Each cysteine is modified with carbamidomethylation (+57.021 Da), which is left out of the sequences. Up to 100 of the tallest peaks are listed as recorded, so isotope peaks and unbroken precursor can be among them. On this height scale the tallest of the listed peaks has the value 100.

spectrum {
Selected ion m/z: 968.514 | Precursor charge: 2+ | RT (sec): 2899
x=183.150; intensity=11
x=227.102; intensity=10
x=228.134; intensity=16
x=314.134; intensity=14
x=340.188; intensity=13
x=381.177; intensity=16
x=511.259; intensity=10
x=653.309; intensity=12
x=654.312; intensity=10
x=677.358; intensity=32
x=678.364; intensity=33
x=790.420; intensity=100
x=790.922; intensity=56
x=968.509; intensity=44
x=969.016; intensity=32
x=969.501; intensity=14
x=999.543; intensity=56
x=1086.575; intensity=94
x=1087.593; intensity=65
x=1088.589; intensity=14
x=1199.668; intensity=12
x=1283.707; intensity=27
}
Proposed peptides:
- INEPGPEISPAELATLER - 90%
Calculated monoisotopic mass: 1934.9949 Da
Explained intensity: 67%
Interpreted peaks:
y9	999.543
y10	1086.575
y11	1199.668
y15++	790.420
b2	228.134
b5	511.259
p++	968.509
internal-EP	227.102
internal-PEI	340.188
internal-EPGP	381.177
y15++ isotope	790.922
p++ isotope	969.016

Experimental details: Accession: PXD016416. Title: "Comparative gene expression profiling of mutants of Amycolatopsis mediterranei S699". Species sampled: Amycolatopsis mediterranei S699. Experimental condition: material: cells. Proteolysis: trypsin. What were the spectra measured on? Q Exactive.